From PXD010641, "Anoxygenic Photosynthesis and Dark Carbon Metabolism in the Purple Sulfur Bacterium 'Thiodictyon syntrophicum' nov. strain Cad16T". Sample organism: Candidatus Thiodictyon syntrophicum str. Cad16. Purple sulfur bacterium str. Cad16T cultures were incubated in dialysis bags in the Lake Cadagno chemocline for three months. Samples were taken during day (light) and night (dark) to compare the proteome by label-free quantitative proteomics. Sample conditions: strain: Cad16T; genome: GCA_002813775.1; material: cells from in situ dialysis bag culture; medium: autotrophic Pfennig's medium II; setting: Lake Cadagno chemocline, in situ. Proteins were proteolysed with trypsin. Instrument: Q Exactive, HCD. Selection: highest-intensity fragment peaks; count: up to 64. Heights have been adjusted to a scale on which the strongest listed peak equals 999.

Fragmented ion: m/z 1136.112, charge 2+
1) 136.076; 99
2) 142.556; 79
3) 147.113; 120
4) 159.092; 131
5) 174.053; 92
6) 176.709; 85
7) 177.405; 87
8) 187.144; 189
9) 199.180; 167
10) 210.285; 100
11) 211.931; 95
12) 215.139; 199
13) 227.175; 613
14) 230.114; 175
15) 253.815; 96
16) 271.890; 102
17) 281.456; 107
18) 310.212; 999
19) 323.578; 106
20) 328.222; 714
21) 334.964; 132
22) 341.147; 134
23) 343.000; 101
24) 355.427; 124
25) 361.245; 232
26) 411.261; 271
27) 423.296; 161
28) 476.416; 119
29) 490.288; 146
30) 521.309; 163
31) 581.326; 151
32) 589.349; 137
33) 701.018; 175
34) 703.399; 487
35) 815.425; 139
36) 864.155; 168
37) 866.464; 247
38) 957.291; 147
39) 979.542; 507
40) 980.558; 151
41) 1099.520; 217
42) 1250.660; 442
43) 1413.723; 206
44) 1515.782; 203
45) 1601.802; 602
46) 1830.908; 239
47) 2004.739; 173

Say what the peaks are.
{"b3-H2O": 310.212, "b3": 328.222, "b2": 227.175, "y14": 1601.802, "y8": 979.542, "y6": 703.399, "y11": 1250.660, "y7": 866.464, "y16": 1830.908, "y3": 361.245, "y12": 1413.723, "int LT": 215.139, "int LT-CO": 187.144, "int TQ": 230.114, "a2": 199.180, "b4-H2O": 423.296, "y4": 490.288, "y5": 589.349, "y1": 147.113, "immonium Y": 136.076}

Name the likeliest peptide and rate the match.
ILTITQSTYDGVLYNVETIK
Probability: 99%

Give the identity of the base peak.
m/z 310.212 = b3-H2O; the first 3 residues (ILT), charge 1+ after loss of water.